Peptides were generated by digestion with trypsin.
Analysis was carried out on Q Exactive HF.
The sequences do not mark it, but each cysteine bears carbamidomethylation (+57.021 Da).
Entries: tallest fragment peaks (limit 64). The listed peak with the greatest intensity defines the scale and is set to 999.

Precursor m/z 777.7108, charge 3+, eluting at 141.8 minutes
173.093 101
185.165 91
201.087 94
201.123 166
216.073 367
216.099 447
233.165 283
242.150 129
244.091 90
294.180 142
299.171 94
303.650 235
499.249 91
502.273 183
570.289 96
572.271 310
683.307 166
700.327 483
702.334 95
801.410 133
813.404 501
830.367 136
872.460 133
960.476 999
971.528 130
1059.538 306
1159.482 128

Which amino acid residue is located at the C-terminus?
Lysine (K).

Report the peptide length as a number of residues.
The peptide has 20 residues.

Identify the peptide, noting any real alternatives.
AEQGLAMEVDDLVFIQDYFK
Confidence: firm

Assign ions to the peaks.
173.093 a2
201.087 b2
216.099 int QD-CO
242.150 int IQ
244.091 int QD
294.180 y2
299.171 int QGL
499.249 b5
570.289 b6
572.271 y4
683.307 b7-H2O
700.327 y5
813.404 y6
830.367 b8
960.476 y7
1059.538 y8
1159.482 b11

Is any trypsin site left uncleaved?
None were missed.

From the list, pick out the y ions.
y2, y4, y5, y6, y7 and y8.